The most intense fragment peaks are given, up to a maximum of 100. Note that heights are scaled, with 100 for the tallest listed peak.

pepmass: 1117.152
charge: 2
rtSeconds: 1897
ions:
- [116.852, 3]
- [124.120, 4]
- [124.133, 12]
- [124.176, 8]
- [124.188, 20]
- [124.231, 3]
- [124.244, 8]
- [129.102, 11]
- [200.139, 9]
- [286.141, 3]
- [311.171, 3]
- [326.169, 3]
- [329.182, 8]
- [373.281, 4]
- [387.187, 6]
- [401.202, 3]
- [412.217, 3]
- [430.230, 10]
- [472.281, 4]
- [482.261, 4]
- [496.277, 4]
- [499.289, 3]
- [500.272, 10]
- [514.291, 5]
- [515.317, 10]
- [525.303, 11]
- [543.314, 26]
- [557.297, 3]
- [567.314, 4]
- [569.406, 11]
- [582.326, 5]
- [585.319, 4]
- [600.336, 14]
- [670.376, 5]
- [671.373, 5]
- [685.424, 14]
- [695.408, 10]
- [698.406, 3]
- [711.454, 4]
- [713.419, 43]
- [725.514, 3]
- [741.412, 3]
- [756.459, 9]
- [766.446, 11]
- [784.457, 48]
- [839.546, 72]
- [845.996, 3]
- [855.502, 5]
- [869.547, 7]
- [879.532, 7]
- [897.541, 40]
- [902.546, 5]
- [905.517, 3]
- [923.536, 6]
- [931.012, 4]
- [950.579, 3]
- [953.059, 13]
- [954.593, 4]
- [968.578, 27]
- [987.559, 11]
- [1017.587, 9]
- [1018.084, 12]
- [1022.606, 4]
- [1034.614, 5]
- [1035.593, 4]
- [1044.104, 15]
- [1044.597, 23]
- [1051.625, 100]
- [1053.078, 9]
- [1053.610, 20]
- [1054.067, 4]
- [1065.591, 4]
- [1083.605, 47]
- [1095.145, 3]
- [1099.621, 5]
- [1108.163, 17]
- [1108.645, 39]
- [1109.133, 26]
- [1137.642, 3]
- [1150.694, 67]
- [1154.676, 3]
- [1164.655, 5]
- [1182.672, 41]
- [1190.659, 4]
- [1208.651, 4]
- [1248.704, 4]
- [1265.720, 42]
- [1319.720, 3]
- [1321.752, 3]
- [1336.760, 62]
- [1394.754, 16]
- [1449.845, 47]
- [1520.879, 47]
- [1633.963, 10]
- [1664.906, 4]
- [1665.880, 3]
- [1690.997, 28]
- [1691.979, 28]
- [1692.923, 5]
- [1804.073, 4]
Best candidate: AKETLGLALADVPDNRPVLLK
Match probability: 99%
Chemical formula: C100H173N27O30; Calculated monoisotopic mass: 2232.2842 Da; Intensity explained: 78%; Bond coverage: 16 of 20; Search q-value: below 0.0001; Species: Akkermansia muciniphila; Neutral mass: 2232.289 Da
Annotation: y1-H2O = 129.102 | b2 = 200.139 | int. ADV = 286.141 | b3-H2O = 311.171 | b3 = 329.182 | y3 = 373.281 | int. ETLG = 401.202 | b4-H2O = 412.217 | b4 = 430.230 | a5 = 515.317 | b5-H2O = 525.303 | b5 = 543.314 | y5 = 569.406 | b6-H2O = 582.326 | b6 = 600.336 | a7 = 685.424 | b7-H2O = 695.408 | b7 = 713.419 | a8 = 756.459 | b8-H2O = 766.446 | b8 = 784.457 | y7 = 839.546 | y16++ = 845.996 | a9 = 869.547 | b9-H2O = 879.532 | b9 = 897.541 | y17++ = 902.546 | b18++ = 931.012 | y18++ = 953.059 | b10 = 968.578 | b19++ = 987.559 | y19++ = 1017.587 | y19++ isotope = 1018.084 | b20-NH3++ = 1035.593 | b20++ = 1044.104 | b20++ isotope = 1044.597 | y9 = 1051.625 | b11-H2O = 1065.591 | b11 = 1083.605 | prec-NH3++ = 1108.645 | y10 = 1150.694 | a12 = 1154.676 | b12-H2O = 1164.655 | b12 = 1182.672 | y11-NH3 = 1248.704 | y11 = 1265.720 | y12 = 1336.760 | b14 = 1394.754 | y13 = 1449.845 | y14 = 1520.879 | y15 = 1633.963 | b16 = 1664.906 | y16 = 1690.997 | y17 = 1804.073

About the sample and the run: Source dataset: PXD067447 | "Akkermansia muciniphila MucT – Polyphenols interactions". The sample was prepared from Akkermansia muciniphila ATCC BAA-835. The sample: strain: MucT (ATCC BAA-835); material: cells; medium: basal medium; treatment: vehicle control; time: 21 h. Digestion was done with trypsin. Mass spectrometer: Orbitrap Exploris 480. Fragmentation method: HCD.